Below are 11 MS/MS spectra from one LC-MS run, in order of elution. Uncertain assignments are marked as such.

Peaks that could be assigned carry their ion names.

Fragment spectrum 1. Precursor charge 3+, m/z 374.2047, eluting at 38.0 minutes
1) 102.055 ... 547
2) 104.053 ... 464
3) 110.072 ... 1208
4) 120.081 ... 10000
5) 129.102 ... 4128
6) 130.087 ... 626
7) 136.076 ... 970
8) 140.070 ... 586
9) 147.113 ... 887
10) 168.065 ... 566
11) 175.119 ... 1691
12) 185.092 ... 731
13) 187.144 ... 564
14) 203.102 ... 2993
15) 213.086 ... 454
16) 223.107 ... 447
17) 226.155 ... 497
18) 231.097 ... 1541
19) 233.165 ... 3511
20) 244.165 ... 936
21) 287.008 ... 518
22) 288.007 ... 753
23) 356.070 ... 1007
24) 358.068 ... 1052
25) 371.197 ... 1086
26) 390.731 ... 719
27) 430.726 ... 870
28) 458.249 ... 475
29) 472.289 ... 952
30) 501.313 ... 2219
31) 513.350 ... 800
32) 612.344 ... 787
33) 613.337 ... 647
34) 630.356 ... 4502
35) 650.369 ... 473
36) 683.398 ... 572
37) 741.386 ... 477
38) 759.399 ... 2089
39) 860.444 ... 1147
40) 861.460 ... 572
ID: unidentified

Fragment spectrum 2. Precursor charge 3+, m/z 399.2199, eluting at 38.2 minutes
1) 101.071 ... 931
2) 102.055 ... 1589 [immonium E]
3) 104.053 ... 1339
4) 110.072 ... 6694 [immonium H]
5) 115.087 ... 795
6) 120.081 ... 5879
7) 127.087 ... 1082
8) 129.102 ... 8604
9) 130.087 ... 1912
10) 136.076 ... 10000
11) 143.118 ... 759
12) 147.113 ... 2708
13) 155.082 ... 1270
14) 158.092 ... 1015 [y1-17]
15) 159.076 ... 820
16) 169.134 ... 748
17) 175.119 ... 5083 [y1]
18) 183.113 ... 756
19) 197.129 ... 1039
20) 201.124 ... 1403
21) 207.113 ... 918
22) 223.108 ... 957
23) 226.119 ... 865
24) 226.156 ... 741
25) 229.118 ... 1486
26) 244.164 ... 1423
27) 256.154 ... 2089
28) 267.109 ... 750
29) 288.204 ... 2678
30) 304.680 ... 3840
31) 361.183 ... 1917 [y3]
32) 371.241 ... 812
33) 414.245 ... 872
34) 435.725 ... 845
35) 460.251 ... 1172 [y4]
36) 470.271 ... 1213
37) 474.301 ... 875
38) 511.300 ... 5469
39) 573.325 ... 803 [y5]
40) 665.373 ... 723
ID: KEHIDLVADR, highly likely, 85%; alternatively none of these, less likely, 15%
Calculated monoisotopic mass: 1194.6357 Da; Cleavage: one end was not made by the enzyme

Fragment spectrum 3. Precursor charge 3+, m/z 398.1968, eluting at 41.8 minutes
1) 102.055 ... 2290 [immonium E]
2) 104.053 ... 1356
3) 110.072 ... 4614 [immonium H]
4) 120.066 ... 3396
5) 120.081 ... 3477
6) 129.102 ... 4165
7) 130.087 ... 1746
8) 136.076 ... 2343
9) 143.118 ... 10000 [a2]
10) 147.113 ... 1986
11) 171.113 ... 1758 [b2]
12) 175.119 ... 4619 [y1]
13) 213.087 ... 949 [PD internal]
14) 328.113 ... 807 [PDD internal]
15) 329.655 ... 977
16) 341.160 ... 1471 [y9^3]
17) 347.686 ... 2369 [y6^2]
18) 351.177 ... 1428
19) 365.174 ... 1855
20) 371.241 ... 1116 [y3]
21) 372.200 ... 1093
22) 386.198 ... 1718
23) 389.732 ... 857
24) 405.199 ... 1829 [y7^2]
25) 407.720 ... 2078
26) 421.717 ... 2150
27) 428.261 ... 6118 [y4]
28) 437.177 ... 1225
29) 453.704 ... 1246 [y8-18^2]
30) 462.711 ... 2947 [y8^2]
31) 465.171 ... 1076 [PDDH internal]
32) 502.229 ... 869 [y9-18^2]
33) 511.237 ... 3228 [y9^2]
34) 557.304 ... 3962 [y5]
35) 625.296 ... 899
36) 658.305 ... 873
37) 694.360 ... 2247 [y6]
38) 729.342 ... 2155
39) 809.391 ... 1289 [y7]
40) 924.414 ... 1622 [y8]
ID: GLPDDHEGPVR picked at isotope +1, almost certain, 99%
Calculated monoisotopic mass: 1190.5680 Da

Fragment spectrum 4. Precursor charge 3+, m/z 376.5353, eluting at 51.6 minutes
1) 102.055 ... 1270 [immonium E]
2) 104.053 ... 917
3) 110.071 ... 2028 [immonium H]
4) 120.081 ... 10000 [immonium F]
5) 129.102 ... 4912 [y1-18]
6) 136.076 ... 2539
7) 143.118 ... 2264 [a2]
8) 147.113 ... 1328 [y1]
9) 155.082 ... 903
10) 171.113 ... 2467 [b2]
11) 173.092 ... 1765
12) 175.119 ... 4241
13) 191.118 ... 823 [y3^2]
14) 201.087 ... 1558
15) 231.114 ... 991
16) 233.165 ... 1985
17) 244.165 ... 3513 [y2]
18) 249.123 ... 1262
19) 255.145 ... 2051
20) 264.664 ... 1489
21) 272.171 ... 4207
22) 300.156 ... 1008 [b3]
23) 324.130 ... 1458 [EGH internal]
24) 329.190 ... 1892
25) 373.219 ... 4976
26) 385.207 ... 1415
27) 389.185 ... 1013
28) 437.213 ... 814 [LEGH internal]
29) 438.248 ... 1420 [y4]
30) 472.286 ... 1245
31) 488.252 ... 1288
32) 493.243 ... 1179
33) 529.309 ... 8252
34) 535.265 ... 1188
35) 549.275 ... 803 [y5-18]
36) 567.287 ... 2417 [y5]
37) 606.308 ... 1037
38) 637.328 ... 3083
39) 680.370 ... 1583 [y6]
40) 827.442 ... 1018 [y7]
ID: VAEFLEGHPK picked at isotope +1, almost certain, 99%
Calculated monoisotopic mass: 1125.5819 Da

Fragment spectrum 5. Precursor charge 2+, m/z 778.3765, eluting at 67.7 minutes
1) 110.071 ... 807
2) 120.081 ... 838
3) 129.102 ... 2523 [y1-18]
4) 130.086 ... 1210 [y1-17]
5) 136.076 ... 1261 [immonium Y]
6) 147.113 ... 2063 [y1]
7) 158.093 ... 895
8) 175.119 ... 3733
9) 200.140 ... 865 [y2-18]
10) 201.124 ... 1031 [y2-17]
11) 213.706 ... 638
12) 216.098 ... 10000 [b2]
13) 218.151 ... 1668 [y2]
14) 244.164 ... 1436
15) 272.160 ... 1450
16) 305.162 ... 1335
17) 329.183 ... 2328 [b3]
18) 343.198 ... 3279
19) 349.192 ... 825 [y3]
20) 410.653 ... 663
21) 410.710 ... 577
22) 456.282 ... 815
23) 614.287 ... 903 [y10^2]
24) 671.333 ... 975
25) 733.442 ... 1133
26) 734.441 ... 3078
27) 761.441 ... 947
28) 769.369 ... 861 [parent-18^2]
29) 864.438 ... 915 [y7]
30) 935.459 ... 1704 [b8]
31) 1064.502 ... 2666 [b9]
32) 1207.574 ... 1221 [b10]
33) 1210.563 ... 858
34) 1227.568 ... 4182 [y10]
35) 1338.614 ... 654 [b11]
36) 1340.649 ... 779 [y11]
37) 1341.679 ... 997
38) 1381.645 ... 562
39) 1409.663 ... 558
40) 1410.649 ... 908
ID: TNIYEASREE(me)MAK, less likely, 35%; alternatively TNIYEASRE(me)EMAK, less likely, 35%; alternatively TNIYEASR(me)EEMAK, less likely, 20%
Positional isomers that this scan does not fully resolve.

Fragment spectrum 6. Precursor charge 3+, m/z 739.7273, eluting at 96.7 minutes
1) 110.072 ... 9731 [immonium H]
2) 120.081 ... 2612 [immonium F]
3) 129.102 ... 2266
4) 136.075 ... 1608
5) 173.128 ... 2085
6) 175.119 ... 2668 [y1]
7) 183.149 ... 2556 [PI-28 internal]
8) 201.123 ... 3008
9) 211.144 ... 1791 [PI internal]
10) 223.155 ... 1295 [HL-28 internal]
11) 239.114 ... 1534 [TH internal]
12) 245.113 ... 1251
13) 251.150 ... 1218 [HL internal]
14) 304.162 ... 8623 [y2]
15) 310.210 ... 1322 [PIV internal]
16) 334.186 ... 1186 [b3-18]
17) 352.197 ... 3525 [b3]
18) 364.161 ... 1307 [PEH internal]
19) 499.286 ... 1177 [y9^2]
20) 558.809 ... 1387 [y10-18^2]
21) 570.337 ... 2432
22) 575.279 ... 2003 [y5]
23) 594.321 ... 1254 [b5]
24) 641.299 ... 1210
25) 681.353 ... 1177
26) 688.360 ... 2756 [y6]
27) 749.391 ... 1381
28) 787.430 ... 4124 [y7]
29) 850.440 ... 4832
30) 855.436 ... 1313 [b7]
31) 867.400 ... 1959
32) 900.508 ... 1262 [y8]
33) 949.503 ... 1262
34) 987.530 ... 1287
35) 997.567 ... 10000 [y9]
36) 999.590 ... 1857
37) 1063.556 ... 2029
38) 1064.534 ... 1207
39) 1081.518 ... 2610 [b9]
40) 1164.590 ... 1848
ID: LTHLEFNPEHPIVIVGDER picked at isotope +2, almost certain, 99%
Calculated monoisotopic mass: 2214.1433 Da

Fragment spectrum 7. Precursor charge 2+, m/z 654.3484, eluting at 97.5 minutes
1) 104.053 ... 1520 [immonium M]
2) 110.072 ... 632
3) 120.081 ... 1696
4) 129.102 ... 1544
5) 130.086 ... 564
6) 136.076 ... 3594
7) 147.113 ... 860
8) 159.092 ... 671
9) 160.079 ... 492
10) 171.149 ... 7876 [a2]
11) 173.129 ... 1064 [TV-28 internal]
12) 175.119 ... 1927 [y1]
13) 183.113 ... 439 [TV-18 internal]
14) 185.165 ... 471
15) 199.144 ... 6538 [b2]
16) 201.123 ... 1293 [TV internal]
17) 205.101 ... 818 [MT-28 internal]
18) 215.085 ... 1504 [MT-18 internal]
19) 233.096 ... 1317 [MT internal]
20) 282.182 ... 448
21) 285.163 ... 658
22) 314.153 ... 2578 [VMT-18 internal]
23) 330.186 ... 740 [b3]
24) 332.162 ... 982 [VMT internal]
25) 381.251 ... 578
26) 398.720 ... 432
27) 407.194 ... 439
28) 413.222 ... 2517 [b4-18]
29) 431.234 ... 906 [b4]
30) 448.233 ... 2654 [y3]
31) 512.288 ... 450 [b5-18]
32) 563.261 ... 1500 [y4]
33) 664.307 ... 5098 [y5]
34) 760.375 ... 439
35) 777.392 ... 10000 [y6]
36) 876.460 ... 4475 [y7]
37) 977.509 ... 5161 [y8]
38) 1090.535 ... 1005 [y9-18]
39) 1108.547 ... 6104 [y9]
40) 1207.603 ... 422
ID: VVMTVLTDC(cam)IR picked at isotope +1, almost certain, 99%
Calculated monoisotopic mass: 1305.6785 Da

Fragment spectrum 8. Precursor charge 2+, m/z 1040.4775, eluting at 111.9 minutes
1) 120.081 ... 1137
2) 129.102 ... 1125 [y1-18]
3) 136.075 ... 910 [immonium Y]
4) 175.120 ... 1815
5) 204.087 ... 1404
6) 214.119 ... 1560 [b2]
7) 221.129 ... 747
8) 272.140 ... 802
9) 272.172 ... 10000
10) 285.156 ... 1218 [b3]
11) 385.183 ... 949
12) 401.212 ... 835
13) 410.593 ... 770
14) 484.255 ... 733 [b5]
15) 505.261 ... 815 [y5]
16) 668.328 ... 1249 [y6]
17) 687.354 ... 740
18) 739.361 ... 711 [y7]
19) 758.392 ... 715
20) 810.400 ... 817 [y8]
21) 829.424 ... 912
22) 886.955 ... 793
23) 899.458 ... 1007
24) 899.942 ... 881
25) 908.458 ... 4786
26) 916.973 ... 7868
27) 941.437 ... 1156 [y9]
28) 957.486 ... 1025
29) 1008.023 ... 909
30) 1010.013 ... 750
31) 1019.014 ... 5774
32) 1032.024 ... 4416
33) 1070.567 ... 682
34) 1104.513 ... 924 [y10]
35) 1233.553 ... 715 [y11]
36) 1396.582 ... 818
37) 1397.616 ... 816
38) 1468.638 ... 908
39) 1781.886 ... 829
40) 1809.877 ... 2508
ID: VNAQAQAYEYMAAYTDAAK picked at isotope +1, almost certain, 98%
Calculated monoisotopic mass: 2077.9415 Da

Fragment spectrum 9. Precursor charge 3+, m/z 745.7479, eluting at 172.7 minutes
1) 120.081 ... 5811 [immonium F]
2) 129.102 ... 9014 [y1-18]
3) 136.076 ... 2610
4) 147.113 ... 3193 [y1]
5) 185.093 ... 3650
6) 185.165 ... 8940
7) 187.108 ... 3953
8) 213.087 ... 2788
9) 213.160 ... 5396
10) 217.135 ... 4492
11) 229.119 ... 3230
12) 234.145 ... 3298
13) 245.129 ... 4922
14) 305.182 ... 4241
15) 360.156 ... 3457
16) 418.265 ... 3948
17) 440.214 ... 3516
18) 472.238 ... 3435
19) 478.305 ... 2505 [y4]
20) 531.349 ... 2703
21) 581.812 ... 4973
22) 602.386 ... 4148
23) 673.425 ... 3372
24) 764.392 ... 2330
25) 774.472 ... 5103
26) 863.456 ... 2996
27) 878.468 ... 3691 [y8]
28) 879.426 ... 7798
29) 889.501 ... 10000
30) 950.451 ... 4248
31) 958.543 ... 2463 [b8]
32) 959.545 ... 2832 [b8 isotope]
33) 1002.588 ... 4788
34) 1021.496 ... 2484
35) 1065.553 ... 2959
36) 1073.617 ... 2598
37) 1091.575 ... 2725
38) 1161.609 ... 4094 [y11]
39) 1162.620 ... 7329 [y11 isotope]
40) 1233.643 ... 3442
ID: LKPFIPDFIPSVGDIDAFIK picked at isotope +3, highly likely, 85%; alternatively none of these, less likely, 15%
Calculated monoisotopic mass: 2231.2242 Da

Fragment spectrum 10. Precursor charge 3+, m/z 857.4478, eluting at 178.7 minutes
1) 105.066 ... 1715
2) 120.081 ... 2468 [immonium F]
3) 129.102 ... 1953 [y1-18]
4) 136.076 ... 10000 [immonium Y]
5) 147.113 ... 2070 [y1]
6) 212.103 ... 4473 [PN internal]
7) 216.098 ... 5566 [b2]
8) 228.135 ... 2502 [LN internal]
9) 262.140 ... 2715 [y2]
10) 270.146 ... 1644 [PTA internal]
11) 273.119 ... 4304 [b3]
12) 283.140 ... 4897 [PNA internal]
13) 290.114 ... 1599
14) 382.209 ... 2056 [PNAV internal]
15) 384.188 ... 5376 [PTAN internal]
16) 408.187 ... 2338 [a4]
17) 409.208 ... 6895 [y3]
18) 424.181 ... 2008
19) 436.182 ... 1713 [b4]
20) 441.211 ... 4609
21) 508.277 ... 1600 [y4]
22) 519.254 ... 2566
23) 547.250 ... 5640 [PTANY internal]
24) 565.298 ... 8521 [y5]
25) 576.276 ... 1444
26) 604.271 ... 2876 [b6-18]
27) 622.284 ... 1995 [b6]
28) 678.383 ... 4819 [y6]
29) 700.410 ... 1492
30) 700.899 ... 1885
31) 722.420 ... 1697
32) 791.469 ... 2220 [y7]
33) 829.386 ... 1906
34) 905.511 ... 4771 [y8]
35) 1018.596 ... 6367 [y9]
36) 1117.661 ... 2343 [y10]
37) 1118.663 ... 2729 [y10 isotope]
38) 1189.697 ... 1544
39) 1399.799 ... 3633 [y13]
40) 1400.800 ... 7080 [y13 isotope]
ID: SQGYSVPTANYPNAVLNLIGVFDK picked at isotope +3, almost certain, 98%
Calculated monoisotopic mass: 2566.3068 Da

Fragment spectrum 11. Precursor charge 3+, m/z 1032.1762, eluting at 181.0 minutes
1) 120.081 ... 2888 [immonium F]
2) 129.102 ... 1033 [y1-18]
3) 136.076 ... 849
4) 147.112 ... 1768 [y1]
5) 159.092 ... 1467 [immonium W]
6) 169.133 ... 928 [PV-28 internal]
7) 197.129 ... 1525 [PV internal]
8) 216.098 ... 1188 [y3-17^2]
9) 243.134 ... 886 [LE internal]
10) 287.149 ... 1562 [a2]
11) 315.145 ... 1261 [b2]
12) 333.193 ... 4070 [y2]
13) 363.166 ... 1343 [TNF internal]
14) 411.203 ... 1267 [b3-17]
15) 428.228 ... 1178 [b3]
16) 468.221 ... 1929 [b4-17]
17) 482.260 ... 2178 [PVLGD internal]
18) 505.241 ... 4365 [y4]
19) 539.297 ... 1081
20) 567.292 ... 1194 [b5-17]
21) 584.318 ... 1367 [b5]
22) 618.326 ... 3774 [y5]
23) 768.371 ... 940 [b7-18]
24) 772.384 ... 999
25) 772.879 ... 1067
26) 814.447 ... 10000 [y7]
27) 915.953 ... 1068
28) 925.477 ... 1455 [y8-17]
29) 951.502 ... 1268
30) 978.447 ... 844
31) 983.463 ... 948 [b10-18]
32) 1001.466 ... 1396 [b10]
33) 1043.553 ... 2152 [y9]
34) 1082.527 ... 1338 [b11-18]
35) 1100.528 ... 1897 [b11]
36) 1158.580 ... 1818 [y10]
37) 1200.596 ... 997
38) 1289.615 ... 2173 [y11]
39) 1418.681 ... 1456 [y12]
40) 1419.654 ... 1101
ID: QWLGVSDASGVVTNFLEMDTQPVLGDWK picked at isotope +2, highly likely, 95%
Calculated monoisotopic mass: 3091.4961 Da

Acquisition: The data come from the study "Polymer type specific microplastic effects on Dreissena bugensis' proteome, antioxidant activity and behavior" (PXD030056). The sample was taken from Dreissena rostriformis bugensis. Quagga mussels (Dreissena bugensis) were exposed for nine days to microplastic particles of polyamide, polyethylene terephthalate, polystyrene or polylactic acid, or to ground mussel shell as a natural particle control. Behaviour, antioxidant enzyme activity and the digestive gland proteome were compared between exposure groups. The peptides result from digestion with trypsin. Instrument of acquisition: Q Exactive HF-X.